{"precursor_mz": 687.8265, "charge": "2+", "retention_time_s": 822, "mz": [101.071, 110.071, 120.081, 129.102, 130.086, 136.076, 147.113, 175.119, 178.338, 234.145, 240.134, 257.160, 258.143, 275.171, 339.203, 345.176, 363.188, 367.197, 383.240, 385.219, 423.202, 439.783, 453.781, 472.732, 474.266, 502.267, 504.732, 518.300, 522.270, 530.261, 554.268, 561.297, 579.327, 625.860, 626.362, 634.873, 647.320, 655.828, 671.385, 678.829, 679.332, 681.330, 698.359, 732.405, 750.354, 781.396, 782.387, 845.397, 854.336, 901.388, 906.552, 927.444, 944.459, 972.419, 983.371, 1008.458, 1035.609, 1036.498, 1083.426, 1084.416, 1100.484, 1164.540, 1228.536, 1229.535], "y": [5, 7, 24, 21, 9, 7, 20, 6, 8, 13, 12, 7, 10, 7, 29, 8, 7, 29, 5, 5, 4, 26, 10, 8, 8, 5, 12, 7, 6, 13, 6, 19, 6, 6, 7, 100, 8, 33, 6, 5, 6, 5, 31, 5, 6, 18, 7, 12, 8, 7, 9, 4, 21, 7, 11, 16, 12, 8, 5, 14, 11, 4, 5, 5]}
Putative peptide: [-17.0265]-QGVVYM[+15.9949]HSAQQK, 99%
Chemical formula: C59H91N17O19S
Precursor mass error: -1.0 ppm
Intensity explained: 57%
Bond coverage: 9 of 11
Protein: Lipoprotein (VC_A1016, Q9KKT4)
Neutral mass: 1373.638 Da
Explained peaks: parent-64^2 = 655.83 | y6 = 698.36 | b4 = 367.20 | a4 = 339.20 | y1-18 = 129.10 | y8-64 = 944.46 | y1 = 147.11 | y5 = 561.30 | y7-64 = 781.40 | y8 = 1008.46 | b5 = 530.26 | y7 = 845.40 | y8^2 = 504.73 | a3 = 240.13 | b10 = 1100.48 | y2-17 = 258.14 | y1-17 = 130.09 | y8-64^2 = 472.73 | y4 = 474.27 | imm Y = 136.08 | y2-18 = 257.16 | b8 = 901.39 | y2 = 275.17 | b9 = 972.42 | imm H = 110.07 | parent-18^2 M+1 = 679.33 | y9-64^2 = 522.27 | y9^2 = 554.27 | b7-64 = 750.35 | b11 M+1 = 1229.54 | imm Q = 101.07 | a5 = 502.27 | y6-17 = 681.33 | y3-18 = 385.22 | parent-18^2 = 678.83 | b11 = 1228.54 | y7^2 = 423.20 | b11-64 = 1164.54

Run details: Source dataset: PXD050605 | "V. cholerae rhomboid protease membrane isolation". Sample from Vibrio cholerae O1 biovar El Tor str. N16961. The sample: strain: N16961; material: membrane fraction; fraction: gel band 10. Enzyme used for proteolysis: trypsin. Measured on Orbitrap Fusion Lumos.